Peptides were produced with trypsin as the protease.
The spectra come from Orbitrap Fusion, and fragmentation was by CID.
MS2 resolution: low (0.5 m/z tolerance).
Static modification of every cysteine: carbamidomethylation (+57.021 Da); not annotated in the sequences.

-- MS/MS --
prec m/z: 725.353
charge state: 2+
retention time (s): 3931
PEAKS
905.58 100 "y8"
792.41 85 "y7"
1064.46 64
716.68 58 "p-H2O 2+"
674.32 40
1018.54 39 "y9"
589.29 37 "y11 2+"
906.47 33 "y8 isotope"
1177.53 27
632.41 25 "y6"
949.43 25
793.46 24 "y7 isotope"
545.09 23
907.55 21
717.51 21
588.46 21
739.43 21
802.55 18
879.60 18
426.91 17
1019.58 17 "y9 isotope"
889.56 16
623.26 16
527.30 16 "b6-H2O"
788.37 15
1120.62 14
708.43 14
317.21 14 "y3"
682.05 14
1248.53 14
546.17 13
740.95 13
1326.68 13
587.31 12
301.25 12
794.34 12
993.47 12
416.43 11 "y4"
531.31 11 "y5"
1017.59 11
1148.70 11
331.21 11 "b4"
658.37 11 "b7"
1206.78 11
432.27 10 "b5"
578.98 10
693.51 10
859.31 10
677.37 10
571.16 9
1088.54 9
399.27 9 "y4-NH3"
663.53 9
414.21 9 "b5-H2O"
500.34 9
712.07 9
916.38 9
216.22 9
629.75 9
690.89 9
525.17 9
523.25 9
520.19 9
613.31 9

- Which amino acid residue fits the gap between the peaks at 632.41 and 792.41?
  For a gap of 160.00, the match is cysteine (C) with carbamidomethylation, with residue mass 160.03.

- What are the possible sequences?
  ADSGTLLCTDVAAR - near certain

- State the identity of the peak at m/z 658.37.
  The peak at m/z 658.37 comes from b7, that is, the first 7 residues (ADSGTLL), charge 1+.

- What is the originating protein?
  ATP-dependent RNA helicase DDX18 (DDX18, Q9NVP1), residues 474 to 487.